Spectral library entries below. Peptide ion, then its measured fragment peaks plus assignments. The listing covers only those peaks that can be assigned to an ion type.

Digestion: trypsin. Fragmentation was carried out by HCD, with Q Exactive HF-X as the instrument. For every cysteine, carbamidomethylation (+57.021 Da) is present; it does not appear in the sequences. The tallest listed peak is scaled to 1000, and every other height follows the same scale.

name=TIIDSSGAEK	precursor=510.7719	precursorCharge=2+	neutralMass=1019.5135
      m/z abundance     label
 102.0570        26    imm(E)
 129.1043       100    y1-H2O
 130.0882        46    y1-NH3
 147.1150        66        y1
 187.1469      1000        a2
 197.1311       107    b2-H2O
 215.1420       300        b2
 229.1217        18    int ID
 258.1495        19    y2-H2O
 276.1595        22        y2
 404.2201        23        y4
 578.2856       119        y6
 693.3146       183        y7
 788.3969        27    y8-H2O
 806.3999       512        y8
Match confidence: 99%

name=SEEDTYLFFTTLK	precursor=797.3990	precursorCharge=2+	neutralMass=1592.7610
      m/z abundance     label
 102.0567        83    imm(E)
 120.0827       306    imm(F)
 129.1043       179    y1-H2O
 130.0882        79    y1-NH3
 136.0777       193    imm(Y)
 147.1149       176        y1
 189.0896       815        a2
 199.0737        89    b2-H2O
 215.1416       139    int TL
 217.0849      1000        b2
 233.1680       107 int LF-CO
 245.0802        78    int ED
 260.2004        92        y2
 261.1643        89    int LF
 328.1182       164    b3-H2O
 346.1292       229        b3
 361.2499       143        y3
 461.1559        90        b4
 462.2987       264        y4
 544.1993        66    b5-H2O
 562.2037        85        b5
 609.3709       304        y5
 756.4393       517        y6
 869.5239       474        y7
1032.5886       321        y8
1133.6407       204        y9
1248.6671       236       y10
1377.7164       216       y11
Match confidence: 99%

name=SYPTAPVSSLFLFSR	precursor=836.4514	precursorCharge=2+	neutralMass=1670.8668
      m/z abundance     label
 120.0826        32    imm(F)
 136.0776        31    imm(Y)
 169.1358        60 int PV-CO
 171.1151        88 int PT-CO
 175.1212        22        y1
 181.0995       236 int PT-H2O
 197.1314        55    int PV
 199.1104       170    int PT
 223.1107       251        a2
 251.1057        72        b2
 252.1375       427 int PTA-H2O
 262.1548        48        y2
 270.1483       210   int PTA
 409.2250        56        y3
 431.1975        47    b4-H2O
 466.2721        35 int PTAPV
 492.2524        48        a5
 502.2361       102    b5-H2O
 520.2453        44        b5
 522.3125        37        y4
 576.8323       162   y10(2+)
 612.3505       108   y11(2+)
 669.3815        57        y5
 702.3984        32 y13-H2O(2+)
 711.4026       367   y13(2+)
 782.4653        33        y6
 869.4997        62        y7
 956.5327       158        y8
1055.5990        59        y9
1152.6559      1000       y10
1223.6941       161       y11
1324.7428        96       y12
1421.7988        98       y13
Match confidence: 99%

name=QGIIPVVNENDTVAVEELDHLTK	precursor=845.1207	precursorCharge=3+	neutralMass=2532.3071
      m/z abundance     label
 101.0726        44        a1
 129.1042        39    y1-H2O
 147.1148        57        y1
 168.0792        41    b2-H2O
 169.1358       113 int PV-CO
 186.0899       206        b2
 197.1310       169    int PV
 244.0957        42    int NE
 248.1637        53        y2
 271.1797       119        a3
 281.1644        83    b3-H2O
 282.1478       102    b3-NH3
 296.2007        95   int PVV
 299.1753      1000        b3
 361.2497        37        y3
 384.2658        70        a4
 394.2499       150    b4-H2O
 395.2387        46    b4-NH3
 410.2467        48  int PVVN
 412.2610       167        b4
 498.3090       120        y4
 539.2880        58 int PVVNE
 726.4266        47        y6
 855.4694        79        y7
 913.9541        62   y16(2+)
 963.4901       142   y17(2+)
 984.5127       197        y8
1052.5469        65 y19-H2O(2+)
1053.0404       110 y19-NH3(2+)
1061.5503       592   y19(2+)
1083.5835       142        y9
1118.0962        98   y20(2+)
1154.6206       244       y10
1253.6909        70       y11
1354.7368        51       y12
1469.7753        35       y13
1583.8146        39       y14
Match confidence: 99%